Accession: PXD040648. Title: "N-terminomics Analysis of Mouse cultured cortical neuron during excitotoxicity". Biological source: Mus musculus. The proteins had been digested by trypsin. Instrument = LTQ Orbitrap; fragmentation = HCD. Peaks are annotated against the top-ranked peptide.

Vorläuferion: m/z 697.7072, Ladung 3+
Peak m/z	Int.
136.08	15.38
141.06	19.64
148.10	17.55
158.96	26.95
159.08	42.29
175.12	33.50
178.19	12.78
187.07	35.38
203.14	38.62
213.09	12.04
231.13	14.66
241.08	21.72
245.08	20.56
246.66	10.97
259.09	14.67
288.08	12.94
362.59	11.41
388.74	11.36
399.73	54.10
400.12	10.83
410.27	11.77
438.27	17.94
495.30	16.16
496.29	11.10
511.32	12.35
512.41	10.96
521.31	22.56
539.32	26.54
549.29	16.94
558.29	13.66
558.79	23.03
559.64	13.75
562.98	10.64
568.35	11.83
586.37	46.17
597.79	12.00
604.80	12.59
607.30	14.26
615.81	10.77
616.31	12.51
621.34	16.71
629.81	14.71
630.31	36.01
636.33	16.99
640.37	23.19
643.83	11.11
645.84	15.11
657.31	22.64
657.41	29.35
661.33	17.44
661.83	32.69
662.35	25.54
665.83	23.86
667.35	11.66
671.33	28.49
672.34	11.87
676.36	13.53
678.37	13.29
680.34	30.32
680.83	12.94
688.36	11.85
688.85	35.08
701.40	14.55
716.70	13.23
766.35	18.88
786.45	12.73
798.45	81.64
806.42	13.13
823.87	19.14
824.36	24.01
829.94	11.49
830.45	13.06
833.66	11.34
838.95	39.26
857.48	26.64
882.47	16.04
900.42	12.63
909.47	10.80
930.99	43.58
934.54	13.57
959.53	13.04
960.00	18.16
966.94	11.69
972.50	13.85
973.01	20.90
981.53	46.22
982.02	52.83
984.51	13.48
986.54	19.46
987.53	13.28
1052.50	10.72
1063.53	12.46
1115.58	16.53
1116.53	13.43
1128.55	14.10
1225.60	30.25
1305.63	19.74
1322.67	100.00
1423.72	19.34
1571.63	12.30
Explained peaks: y_1 175.12, a_2 203.14, b_2 231.13, y_7++ 399.73, int. PSPK(me2) 438.27, int. PSPK(me2)T 539.32, y_12-NH3++ 604.80, y_13++ 661.83, y_6 701.40, y_7 798.45, y_16-H2O++ 829.94, y_16-NH3++ 830.45, y_16++ 838.95, y_17++ 882.47, y_8-H2O 909.47, y_18++ 930.99, y_19-H2O++ 972.50, y_19-NH3++ 973.01, y_19++ 981.53, y_9 984.51, y_11 1128.55, y_12 1225.60, y_13-NH3 1305.63, y_13 1322.67, y_14 1423.72
Possible identities:
* (me2)-TTPSPK(me2)TPPGSGEPPK(me2)SGER - fairly high, 90%
Modifications: dimethylation on the N-terminus, dimethylation on K6 and dimethylation on K16 | Elemental formula: C91H151N25O31 | Theoretical neutral mass: 2090.1008 Da | Cleavages seen: 12 of 19 | Precursor neutral mass: 2090.100 Da | Order not shown by the fragments: P5-K6, G10-S11, G12-E13, P15-E19